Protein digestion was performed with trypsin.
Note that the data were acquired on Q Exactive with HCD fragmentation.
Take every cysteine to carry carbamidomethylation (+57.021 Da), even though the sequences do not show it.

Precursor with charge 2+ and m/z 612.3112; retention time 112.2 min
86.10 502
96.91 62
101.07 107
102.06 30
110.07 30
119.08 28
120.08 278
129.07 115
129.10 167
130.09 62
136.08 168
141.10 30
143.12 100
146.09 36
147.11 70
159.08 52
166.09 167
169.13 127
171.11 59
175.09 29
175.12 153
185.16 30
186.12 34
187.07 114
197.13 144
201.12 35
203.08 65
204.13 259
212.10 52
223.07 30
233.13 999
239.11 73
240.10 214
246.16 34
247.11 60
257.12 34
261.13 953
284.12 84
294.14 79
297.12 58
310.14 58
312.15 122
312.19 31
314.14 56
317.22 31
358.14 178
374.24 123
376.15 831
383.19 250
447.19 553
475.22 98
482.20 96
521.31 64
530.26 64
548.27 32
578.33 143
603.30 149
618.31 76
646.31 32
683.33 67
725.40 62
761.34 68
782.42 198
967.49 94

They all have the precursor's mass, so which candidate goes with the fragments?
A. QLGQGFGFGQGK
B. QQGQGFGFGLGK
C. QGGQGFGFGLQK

Best fit: B

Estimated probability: 0.99
Matched peaks: 147.11 [y1] | 204.13 [y2] | 317.22 [y3] | 374.24 [y4] | 521.31 [y5] | 578.33 [y6] | 725.40 [y7] | 782.42 [y8] | 967.49 [y10] | 257.12 [b2] | 314.14 [b3] | 129.10 [y1-H2O] | 130.09 [y1-NH3] | 186.12 [y2-H2O] | 239.11 [b2-H2O] | 240.10 [b2-NH3] | 297.12 [b3-NH3] | 482.20 [b5-NH3] | 101.07 [a1] | 603.30 [parent-H2O^2+] | 86.10 [Imm-L/I] | 120.08 [Imm-F]